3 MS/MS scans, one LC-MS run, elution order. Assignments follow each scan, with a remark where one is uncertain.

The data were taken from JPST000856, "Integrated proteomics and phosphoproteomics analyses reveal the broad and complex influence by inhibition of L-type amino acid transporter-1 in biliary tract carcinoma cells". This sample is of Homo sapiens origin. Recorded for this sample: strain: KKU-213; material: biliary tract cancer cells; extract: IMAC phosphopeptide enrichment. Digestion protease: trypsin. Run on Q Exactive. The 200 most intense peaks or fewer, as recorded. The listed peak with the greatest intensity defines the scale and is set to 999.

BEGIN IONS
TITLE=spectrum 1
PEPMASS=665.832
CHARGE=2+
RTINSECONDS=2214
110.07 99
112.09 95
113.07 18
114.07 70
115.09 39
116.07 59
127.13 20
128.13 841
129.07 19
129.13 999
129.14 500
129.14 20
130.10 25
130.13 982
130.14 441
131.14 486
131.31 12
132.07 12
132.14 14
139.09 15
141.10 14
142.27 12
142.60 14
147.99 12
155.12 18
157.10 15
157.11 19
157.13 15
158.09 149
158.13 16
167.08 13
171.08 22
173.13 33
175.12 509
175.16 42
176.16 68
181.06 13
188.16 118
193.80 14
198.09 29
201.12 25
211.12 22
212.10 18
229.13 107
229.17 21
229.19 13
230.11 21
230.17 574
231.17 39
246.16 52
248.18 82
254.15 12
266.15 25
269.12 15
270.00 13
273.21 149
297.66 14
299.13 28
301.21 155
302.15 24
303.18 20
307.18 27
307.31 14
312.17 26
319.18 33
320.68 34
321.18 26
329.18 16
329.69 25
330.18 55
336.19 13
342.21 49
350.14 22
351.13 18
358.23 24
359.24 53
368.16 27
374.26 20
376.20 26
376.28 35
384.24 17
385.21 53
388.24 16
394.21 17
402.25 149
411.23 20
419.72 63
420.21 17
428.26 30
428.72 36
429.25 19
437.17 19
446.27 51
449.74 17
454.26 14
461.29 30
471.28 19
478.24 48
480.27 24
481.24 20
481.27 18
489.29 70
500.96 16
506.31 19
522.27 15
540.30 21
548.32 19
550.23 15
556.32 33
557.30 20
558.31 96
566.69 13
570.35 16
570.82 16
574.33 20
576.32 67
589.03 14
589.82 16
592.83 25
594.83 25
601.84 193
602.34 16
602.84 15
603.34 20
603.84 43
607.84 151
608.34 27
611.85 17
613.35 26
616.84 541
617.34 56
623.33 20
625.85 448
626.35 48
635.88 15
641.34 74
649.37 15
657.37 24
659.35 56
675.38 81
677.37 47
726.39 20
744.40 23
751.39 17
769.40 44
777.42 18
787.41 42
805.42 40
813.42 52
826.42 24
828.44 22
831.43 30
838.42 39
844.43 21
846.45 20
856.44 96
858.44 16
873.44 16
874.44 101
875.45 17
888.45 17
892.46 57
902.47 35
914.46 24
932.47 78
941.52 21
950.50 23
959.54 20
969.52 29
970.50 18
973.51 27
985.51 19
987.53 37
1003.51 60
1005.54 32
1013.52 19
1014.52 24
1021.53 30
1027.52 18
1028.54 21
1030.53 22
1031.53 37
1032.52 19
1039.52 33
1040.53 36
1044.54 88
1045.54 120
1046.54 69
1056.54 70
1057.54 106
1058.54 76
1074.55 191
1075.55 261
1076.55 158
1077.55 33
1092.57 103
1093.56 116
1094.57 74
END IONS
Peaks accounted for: 175.12 y1, 246.16 y2, 359.24 y3, 301.21 b1, 402.25 b2, 489.29 b3, 576.32 b4, 677.37 b5, 805.42 b6, 157.11 y1-H2O, 158.09 y1-NH3, 229.13 y2-NH3, 342.21 y3-NH3, 428.26 y4-H3PO4, 556.32 y5-H3PO4, 657.37 y6-H3PO4, 744.40 y7-H3PO4, 831.43 y8-H3PO4, 932.47 y9-H3PO4, 384.24 b2-H2O, 471.28 b3-H2O, 558.31 b4-H2O, 659.35 b5-H2O, 787.41 b6-H2O, 874.44 b7-H3PO4, 987.53 b8-H3PO4, 273.21 a1, 374.26 a2, 461.29 a3, 548.32 a4, 777.42 a6, 616.84 parent-H3PO4++, 112.09 imm R-NH3, 230.17 cleaved tag, 127.13 reporter, 128.13 reporter, 129.13 reporter, 129.14 reporter, 129.14 reporter, 130.13 reporter, 130.14 reporter, 131.14 reporter, 132.14 reporter 13C, 231.17 cleaved tag 13C, 617.34 parent-H3PO4++ 13C, 875.45 b7-H3PO4 13C
Putative peptide: [TMT6plex]-ATSSTQS[Phospho]LAR (confidence 98%)
Formula: C48[13C]4H93N15[15N]O22P
Explained intensity: 57%
Protein match: Nuclear mitotic apparatus protein 1 (NUMA1, Q14980)
Observed mass: 1329.649 Da

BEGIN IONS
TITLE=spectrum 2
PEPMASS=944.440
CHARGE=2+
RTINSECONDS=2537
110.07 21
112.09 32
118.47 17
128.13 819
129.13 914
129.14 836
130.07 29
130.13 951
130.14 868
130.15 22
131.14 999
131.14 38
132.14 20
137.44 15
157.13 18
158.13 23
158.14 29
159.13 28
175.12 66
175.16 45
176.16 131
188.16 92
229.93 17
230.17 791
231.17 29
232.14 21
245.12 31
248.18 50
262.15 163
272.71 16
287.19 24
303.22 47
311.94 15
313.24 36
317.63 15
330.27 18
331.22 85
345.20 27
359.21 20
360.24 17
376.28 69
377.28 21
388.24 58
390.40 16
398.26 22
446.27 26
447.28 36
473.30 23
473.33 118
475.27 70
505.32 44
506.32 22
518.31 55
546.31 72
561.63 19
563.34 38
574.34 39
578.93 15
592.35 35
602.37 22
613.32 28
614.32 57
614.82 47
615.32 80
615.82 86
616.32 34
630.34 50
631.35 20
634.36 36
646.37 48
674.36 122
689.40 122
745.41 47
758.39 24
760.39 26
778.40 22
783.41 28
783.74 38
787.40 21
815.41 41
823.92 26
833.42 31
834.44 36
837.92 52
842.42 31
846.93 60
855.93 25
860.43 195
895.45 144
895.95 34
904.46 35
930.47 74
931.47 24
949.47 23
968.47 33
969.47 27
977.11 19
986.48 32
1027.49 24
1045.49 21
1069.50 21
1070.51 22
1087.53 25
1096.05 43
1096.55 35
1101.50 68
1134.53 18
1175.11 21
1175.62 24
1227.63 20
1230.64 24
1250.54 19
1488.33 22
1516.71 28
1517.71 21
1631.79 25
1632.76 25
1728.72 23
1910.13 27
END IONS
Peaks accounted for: 473.33 y2, 602.37 y3, 689.40 y4, 331.22 b1, 388.24 b2, 475.27 b3, 546.31 b4, 674.36 b5, 745.41 b6, 860.43 b7, 787.40 y5-NH3, 930.47 y7-H3PO4, 1045.49 y8-H3PO4, 842.42 b7-H2O, 986.48 b9-H3PO4, 1101.50 b10-H3PO4, 837.92 b13-H3PO4++, 303.22 a1, 360.24 a2, 447.28 a3, 518.31 a4, 646.37 a5, 895.45 parent-H3PO4++, 574.34 SEK[TMT6plex] internal, 230.17 cleaved tag, 128.13 reporter, 129.13 reporter, 129.14 reporter, 130.13 reporter, 130.14 reporter, 130.15 reporter, 131.14 reporter, 131.14 reporter, 132.14 reporter 13C, 231.17 cleaved tag 13C, 895.95 parent-H3PO4++ 13C, 931.47 y7-H3PO4 13C
Putative peptide: [TMT6plex]-TGSAQADGS[Phospho]DSEK[TMT6plex]P (confidence 99%)
Formula: C68[13C]8H125N18[15N]2O33P
Explained intensity: 74%
Protein match: Cadherin EGF LAG seven-pass G-type receptor 1 (CELSR1, Q9NYQ6)
Observed mass: 1886.865 Da

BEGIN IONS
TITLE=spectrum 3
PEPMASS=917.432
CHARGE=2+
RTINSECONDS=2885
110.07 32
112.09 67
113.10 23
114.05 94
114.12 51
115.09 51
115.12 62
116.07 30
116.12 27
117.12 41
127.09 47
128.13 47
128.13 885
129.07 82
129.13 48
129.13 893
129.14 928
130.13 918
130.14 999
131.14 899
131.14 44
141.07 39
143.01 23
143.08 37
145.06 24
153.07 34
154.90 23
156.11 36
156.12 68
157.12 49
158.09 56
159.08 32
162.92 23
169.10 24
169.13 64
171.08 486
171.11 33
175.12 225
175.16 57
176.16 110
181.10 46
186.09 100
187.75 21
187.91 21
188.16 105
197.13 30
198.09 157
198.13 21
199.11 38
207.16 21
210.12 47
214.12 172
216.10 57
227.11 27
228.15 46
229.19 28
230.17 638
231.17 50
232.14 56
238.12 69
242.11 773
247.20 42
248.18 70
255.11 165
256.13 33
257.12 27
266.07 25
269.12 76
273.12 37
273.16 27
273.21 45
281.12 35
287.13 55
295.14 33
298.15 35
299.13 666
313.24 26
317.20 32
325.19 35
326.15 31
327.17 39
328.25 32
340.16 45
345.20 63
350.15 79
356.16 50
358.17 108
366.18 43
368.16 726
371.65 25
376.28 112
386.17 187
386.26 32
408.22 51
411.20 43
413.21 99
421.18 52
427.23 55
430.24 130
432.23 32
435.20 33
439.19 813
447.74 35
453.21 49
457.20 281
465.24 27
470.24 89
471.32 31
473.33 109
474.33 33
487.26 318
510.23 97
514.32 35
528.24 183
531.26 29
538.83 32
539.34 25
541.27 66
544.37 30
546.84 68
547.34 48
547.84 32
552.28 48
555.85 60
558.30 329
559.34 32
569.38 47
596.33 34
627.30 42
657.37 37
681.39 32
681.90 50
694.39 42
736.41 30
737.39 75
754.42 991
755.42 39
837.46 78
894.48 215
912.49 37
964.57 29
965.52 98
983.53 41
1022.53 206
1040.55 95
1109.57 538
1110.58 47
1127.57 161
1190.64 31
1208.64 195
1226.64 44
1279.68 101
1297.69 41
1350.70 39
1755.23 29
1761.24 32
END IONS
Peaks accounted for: 175.12 y1, 232.14 y2, 430.24 y4, 487.26 y5, 558.30 y6, 657.37 y7, 754.42 y8, 114.05 b1, 171.08 b2, 242.11 b3, 299.13 b4, 386.17 b5, 457.20 b6, 528.24 b7, 627.30 b8, 158.09 y1-NH3, 413.21 y4-NH3, 470.24 y5-NH3, 541.27 y6-NH3, 736.41 y8-H2O, 737.39 y8-NH3, 837.46 y9-H3PO4, 894.48 y10-H3PO4, 447.74 y10-H3PO4++, 965.52 y11-H3PO4, 1022.53 y12-H3PO4, 1109.57 y13-H3PO4, 1208.64 y14-H3PO4, 1279.68 y15-H3PO4, 1350.70 y16-H3PO4, 153.07 b2-H2O, 281.12 b4-H2O, 368.16 b5-H2O, 439.19 b6-H2O, 510.23 b7-H2O, 143.08 a2, 214.12 a3, 358.17 a5, 129.07 GA internal, 141.07 SA-H2O internal, 145.06 GS internal, 159.08 SA internal, 169.13 PV-CO internal, 171.11 AV internal, 181.10 PT-H2O internal, 186.09 GAG internal, 197.13 PV internal, 198.09 AGS-H2O internal, 199.11 PT internal, 216.10 AGS internal, 238.12 GPT-H2O internal, 256.13 GPT internal, 273.12 GAGS internal, 287.13 AGSA internal, 325.19 PVAG internal, 327.17 AGPT internal, 112.09 imm R-NH3, 128.13 reporter, 128.13 reporter, 129.13 reporter, 129.13 reporter, 129.14 reporter, 130.13 reporter, 130.14 reporter, 131.14 reporter, 131.14 reporter, 755.42 y8 13C, 1110.58 y13-H3PO4 13C
Putative peptide: [Acetyl]-AGAGSAAVSGAGT[Phospho]PVAGPTGR (confidence 65%) / [Acetyl]-AGAGSAAVS[Phospho]GAGTPVAGPTGR (confidence 30%)
The doubt is over which residue is modified.
Protein match: SNARE-associated protein Snapin (SNAPIN, O95295)
Observed mass: 1832.849 Da